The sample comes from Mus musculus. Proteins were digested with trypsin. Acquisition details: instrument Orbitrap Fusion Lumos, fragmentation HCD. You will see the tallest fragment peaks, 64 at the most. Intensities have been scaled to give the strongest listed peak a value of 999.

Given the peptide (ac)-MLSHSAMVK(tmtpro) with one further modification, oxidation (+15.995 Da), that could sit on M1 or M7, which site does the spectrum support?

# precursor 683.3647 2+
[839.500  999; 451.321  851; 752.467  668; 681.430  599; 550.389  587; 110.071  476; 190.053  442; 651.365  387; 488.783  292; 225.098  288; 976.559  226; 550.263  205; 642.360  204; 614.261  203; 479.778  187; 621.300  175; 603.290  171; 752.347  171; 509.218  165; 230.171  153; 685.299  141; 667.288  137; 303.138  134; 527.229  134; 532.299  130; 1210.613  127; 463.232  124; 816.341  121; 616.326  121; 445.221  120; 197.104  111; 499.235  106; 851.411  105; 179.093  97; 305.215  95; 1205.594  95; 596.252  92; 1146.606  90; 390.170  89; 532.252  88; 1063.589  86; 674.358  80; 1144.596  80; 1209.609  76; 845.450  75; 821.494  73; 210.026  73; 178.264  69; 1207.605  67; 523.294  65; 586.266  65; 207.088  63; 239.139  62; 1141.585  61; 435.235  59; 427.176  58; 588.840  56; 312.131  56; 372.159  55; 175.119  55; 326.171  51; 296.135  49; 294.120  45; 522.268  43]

Putting the modification on M1 matches y3 at 681.430, y4 at 752.467 and y5 at 839.500; putting it on M7 does not. The modification lies on M1, hence (ac)-M(ox)LSHSAMVK(tmtpro).

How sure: 99%
Explained peaks:
110.071 imm. H
190.053 b1
197.104 internal SH-CO
207.088 internal SH-H2O
225.098 internal SH
239.139 b2-CH4SO
294.120 internal SHS-H2O
296.135 internal HSA
303.138 b2
305.215 whole tag
312.131 internal SHS
326.171 b3-CH4SO
372.159 b3-H2O
390.170 b3
427.176 internal HSAM
451.321 y1
463.232 b4-CH4SO
479.778 y6-H2O(2+)
488.783 y6(2+)
499.235 a4
509.218 b4-H2O
523.294 y7-H2O(2+)
527.229 b4
532.299 y7(2+)
550.263 b5-CH4SO
550.389 y2
586.266 a5
588.840 y8(2+)
596.252 b5-H2O
614.261 b5
621.300 b6-CH4SO
651.365 prec-CH4SO(2+)
667.288 b6-H2O
674.358 prec-H2O(2+)
681.430 y3
685.299 b6
752.467 y4
816.341 b7
821.494 y5-H2O
839.500 y5
851.411 b8-CH4SO
976.559 y6
1063.589 y7